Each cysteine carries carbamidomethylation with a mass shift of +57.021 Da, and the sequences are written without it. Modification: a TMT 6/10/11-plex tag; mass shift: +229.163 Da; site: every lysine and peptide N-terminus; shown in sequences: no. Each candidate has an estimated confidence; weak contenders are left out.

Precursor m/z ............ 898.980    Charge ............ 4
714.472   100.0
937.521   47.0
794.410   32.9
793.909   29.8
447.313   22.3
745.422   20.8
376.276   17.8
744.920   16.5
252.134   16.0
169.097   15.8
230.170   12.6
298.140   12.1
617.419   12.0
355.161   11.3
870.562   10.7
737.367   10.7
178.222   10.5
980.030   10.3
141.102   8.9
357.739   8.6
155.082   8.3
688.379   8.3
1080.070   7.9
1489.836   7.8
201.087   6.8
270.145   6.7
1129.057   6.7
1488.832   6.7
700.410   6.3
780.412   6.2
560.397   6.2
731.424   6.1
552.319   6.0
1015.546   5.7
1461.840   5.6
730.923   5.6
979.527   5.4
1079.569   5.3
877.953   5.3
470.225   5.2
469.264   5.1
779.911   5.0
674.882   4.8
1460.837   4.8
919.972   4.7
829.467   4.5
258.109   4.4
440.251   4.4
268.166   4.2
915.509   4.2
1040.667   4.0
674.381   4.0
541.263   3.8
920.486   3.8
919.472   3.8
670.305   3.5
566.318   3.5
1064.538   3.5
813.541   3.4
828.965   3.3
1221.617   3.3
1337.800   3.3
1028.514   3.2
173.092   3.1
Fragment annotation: 141.102 [internal PA-CO], 155.082 [internal PG], 169.097 [internal PA], 173.092 [internal AT], 201.087 [internal AE], 230.170 [intact tag], 252.134 [internal PAT-H2O], 258.109 [internal AEG], 268.166 [internal PGL], 270.145 [internal PAT], 298.140 [internal AEP], 355.161 [internal PAEG], 357.739 [y5^2+], 376.276 [y1], 447.313 [y2], 469.264 [b6-H3PO4^2+], 470.225 [internal PATAE], 541.263 [internal PATAEA], 552.319 [internal PPPFL], 560.397 [y3], 566.318 [b8-H3PO4^2+], 617.419 [y4], 688.379 [b10-H3PO4^2+], 700.410 [b3], 714.472 [y5], 737.367 [b10^2+], 744.920 [b11-H3PO4^2+], 745.422 [b11-H3PO4^2+ 13C], 793.909 [b11^2+], 794.410 [b11^2+ 13C], 813.541 [y6], 828.965 [b13-H3PO4^2+], 829.467 [b13-H3PO4^2+ 13C], 870.562 [y7], 877.953 [b13^2+], 919.472 [b14-H2O^2+], 919.972 [b14-NH3^2+], 937.521 [b6-H3PO4], 979.527 [b16-H3PO4^2+], 980.030 [b16-H3PO4^2+ 13C], 1028.514 [b16^2+], 1040.667 [y9], 1079.569 [b18-H3PO4^2+], 1080.070 [b18-H3PO4^2+ 13C], 1337.800 [y12], 1488.832 [b11-H3PO4], 1489.836 [b11-H3PO4 13C]
Sequences that fit:
#1 WQRPAS[+79.9663]PPPFLPATAEAEPAEGLGVPGLAK 99%
PTMs: phosphorylation on S6; Chemical formula: C157[13C]8H257N38[15N]2O47P; Monoisotopic mass: 3591.8897 Da; Intensity explained: 87%; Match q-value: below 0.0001; Precursor neutral mass: 3591.891 Da; Stretches of unproven order: W1-R3, P4-F10, P12-A13, T14-E16, A17-E18, P19-E21, G22-L23

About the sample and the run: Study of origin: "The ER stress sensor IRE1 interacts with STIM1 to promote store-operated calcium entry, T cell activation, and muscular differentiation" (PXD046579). Organism: Mus musculus. Recorded for this sample: strain: mouse embryonic fibroblasts; material: cells; medium: 25 mM glucose medium; extract: Fe-NTA phosphopeptide enrichment; mixed genotypes: IRE1 knockout and IRE1 knockout with IRE1-HA re-expression. The enzyme used for digestion was trypsin. Mass spectrometer Orbitrap Fusion Lumos, fragmentation HCD.